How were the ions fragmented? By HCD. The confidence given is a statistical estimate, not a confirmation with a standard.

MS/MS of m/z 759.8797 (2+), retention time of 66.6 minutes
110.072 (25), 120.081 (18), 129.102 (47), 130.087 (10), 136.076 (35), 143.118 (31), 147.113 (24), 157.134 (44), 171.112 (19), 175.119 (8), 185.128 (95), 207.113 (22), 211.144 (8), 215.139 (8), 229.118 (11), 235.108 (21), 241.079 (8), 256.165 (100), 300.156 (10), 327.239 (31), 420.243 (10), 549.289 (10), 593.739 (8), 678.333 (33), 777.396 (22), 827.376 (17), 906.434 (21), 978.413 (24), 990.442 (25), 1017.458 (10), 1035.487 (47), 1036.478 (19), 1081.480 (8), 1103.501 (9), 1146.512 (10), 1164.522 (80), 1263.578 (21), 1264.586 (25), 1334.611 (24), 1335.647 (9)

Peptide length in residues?
14 residues.

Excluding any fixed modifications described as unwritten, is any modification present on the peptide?
No modification to report.

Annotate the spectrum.
147.113 y1+, 420.243 y4+, 549.289 y5+, 678.333 y6+, 777.396 y7+, 906.434 y8+, 1035.487 y9+, 1164.522 y10+, 1263.578 y11+, 1334.611 y12+, 185.128 b2+, 256.165 b3+, 129.102 y1-H2O+, 130.087 y1-NH3+, 1017.458 y9-H2O+, 1146.512 y10-H2O+, 157.134 a2+, 143.118 int. AV-CO, 171.112 int. AV, 229.118 int. VE, 300.156 int. AVE, 1264.586 y11+ isotope

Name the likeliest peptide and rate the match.
LAAVEEEVEESSVK
P(correct): 99%

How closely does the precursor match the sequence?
-0.8 ppm, based on a calculated m/z of 759.8803.

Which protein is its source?
Nesprin-2 (SYNE2, Q8WXH0), residues 4112 to 4125.

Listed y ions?
y1, y4, y5, y6, y7, y8, y9, y10, y11 and y12.